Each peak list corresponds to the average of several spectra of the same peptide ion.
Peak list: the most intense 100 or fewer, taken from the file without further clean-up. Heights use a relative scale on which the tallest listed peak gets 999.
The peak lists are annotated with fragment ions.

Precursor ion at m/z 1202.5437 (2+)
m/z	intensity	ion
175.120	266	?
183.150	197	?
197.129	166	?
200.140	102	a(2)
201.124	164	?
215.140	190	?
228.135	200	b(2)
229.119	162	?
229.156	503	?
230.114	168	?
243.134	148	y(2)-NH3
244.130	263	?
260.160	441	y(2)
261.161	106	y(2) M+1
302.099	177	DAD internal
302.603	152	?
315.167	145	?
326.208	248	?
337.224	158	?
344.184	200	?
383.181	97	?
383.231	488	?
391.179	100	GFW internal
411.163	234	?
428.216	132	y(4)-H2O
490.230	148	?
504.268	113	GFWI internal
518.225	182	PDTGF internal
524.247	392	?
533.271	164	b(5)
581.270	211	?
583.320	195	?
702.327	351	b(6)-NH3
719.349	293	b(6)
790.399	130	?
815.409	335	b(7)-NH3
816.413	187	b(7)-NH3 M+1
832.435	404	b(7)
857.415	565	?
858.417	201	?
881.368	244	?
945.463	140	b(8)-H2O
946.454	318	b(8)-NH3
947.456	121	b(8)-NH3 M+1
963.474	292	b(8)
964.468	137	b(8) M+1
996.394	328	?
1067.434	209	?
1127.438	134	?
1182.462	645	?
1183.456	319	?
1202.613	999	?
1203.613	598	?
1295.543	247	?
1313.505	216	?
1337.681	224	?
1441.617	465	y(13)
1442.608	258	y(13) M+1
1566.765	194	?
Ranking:
#1 NLTGFWIMPDTGFSFEDADLQ (0.90)
Molecular formula: C110H154N24O35S; Explained intensity: 34%; Backbone bonds with an ion: 6 of 20; Protein match: Glutathione-binding protein GsiB (gsiB, P75797); Location: 492-512; Protein's organism: Escherichia coli; Residues the ladder does not order: N1-L2, T3-F5, P9-D19, L20-Q21

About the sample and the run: Derived from Escherichia coli. The spectra were recorded with HCD fragmentation.